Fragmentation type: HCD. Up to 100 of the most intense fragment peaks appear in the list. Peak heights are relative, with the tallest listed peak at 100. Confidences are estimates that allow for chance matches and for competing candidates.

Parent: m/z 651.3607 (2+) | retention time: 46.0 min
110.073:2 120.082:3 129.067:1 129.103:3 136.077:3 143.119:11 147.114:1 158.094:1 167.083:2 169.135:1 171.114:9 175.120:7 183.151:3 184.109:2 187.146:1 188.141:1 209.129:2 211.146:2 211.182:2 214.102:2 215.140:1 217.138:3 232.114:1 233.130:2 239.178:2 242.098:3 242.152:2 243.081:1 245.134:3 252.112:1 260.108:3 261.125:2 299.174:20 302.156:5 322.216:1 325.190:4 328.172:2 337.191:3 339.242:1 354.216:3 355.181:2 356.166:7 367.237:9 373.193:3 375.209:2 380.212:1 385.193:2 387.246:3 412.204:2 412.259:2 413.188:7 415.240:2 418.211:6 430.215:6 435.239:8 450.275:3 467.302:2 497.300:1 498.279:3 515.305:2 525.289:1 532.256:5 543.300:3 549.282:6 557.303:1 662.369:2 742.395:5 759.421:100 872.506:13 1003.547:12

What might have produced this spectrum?
GLQMLPINPYR, 99%

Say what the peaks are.
136.077 imm(Y) | 143.119 a2+ | 158.094 y1-NH3+ | 171.114 b2+ | 175.120 y1+ | 183.151 internal LP-CO | 211.146 internal LP | 217.138 internal ML-CO | 232.114 internal QM-CO | 233.130 internal PY-CO | 242.152 internal LQ | 245.134 internal ML | 260.108 internal QM | 261.125 internal PY | 299.174 b3+ | 325.190 internal PIN | 373.193 internal LQM | 380.212 y6++ | 412.204 b4-H2O+ | 413.188 b4-NH3+ | 418.211 y3-NH3+ | 430.215 b4+ | 435.239 y3+ | 515.305 a5+ | 525.289 b5-H2O+ | 532.256 y4-NH3+ | 543.300 b5+ | 549.282 y4+ | 662.369 y5+ | 742.395 y6-NH3+ | 759.421 y6+ | 872.506 y7+ | 1003.547 y8+

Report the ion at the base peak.
Peak at m/z 759.421, assigned y6+: the last 6 residues (PINPYR), charge 1+.

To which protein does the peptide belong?
Leucine-rich repeat transmembrane protein FLRT1 (FLRT1, Q9NZU1), residues 618 to 628.

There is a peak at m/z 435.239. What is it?
At m/z 435.239 the ion is y3+, which denotes the last 3 residues (PYR), charge 1+.

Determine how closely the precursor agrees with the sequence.
theoretical_mz=651.3554; error=+8.2 ppm.